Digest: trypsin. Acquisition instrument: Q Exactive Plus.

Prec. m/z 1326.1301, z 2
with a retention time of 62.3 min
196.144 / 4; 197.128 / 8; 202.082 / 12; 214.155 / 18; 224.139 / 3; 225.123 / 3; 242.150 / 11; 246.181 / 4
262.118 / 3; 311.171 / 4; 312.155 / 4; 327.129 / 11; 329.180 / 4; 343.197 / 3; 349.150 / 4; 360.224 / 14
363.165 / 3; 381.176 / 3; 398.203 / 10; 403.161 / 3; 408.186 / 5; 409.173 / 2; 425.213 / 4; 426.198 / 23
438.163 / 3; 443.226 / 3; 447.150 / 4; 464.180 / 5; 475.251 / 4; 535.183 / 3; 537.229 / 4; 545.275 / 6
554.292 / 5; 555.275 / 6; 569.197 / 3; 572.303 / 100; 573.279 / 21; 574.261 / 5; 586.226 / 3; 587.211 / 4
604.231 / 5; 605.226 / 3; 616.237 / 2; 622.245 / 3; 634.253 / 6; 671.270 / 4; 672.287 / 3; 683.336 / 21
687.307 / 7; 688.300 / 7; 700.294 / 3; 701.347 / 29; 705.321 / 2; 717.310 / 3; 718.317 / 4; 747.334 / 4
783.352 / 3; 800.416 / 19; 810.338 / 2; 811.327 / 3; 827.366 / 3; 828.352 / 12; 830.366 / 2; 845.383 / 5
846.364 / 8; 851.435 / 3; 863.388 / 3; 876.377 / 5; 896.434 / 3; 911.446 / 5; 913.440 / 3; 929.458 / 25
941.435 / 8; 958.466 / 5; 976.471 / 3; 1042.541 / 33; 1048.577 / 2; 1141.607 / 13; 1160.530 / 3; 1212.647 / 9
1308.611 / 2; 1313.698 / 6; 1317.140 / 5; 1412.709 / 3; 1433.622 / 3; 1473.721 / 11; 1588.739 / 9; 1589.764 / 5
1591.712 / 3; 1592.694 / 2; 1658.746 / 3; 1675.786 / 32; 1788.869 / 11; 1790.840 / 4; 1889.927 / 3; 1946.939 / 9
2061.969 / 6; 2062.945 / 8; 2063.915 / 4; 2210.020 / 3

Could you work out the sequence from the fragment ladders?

The neutral mass calculated from the precursor m/z 1326.1301 and charge 2+ is 2650.246 Da.

y ladder as read from the C-terminus, with water plus a proton (19.018) as the base:
y2 246.181: +227.163 = maybe K + V; order not shown
y3 360.224: +114.043 = N
y4 475.251: +115.027 = D
y5 572.303: +97.052 = P
y6 701.347: +129.044 = E
y7 800.416: +99.069 = V
y8 929.458: +129.042 = E
y9 1042.541: +113.083 = L/I
y10 1141.607: +99.066 = V
y11 1212.647: +71.040 = A
y12 1313.698: +101.051 = T
y13 1473.721: +160.023 = C(+57.02)
y14 1588.739: +115.018 = D
y15 1675.786: +87.047 = S
y16 1788.869: +113.083 = L/I
y17 1889.927: +101.058 = T
y18 1946.939: +57.012 = G
y19 2061.969: +115.030 = D
From the last y ion to the whole peptide (MH+): 589.28 = a stretch of undetermined residues

b-ion series, N-terminus onward, starting at 1.007 (a proton):
b2 242.150: +241.143 = maybe L/I + Q; order not shown
b3 329.180: +87.030 = S
b4 443.226: +114.046 = N
b6 705.321: +262.095 = maybe D + F, or M + M; order not shown
b8 863.388: +158.067 = maybe A + S, or G + T; order not shown
b9 976.471: +113.083 = L/I

From b 443.226, y 2061.969 and the neutral mass: 147.07 = F

Combined: [gap 241.143]SNFDGTLSDC[Carbamidomethyl]TAVLEVEPDN[gap 227.163]. These steps give only the mass of each gap. L is written for L/I.

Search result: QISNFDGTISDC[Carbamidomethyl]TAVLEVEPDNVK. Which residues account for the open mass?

The gap of 241.143 is QI, calculated 241.143.
The gap of 227.163 is VK, calculated 227.163.
Total: 2650.243 Da calculated, 2650.246 Da from the precursor.

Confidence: confident, 99%
Identified fragments: internal-SN at 202.082; a2 at 214.155; b2-H2O at 224.139; b2-NH3 at 225.123; b2 at 242.150; y2 at 246.181; internal-NF at 262.118; b3-H2O at 311.171; b3-NH3 at 312.155; internal-PDN at 327.129; b3 at 329.180; y3-NH3 at 343.197; internal-SNF at 349.150; y3 at 360.224; b4-H2O at 425.213; b4-NH3 at 426.198; b4 at 443.226; internal-SNFD at 464.180; y4 at 475.251; y5-H2O at 554.292; y5-NH3 at 555.275; y5 at 572.303; y6-H2O at 683.336; b6-H2O at 687.307; b6-NH3 at 688.300; y6 at 701.347; b6 at 705.321; y7 at 800.416; b8-H2O at 845.383; b8-NH3 at 846.364; b8 at 863.388; y8-H2O at 911.446; y8 at 929.458; b9-H2O at 958.466; b9 at 976.471; y9 at 1042.541; y10 at 1141.607; b11-H2O at 1160.530; y11 at 1212.647; y12 at 1313.698; y13 at 1473.721; y14 at 1588.739; b15-H2O at 1591.712; b15-NH3 at 1592.694; y15-NH3 at 1658.746; y15 at 1675.786; y16 at 1788.869; y17 at 1889.927; y18 at 1946.939; y19 at 2061.969; b19-NH3 at 2062.945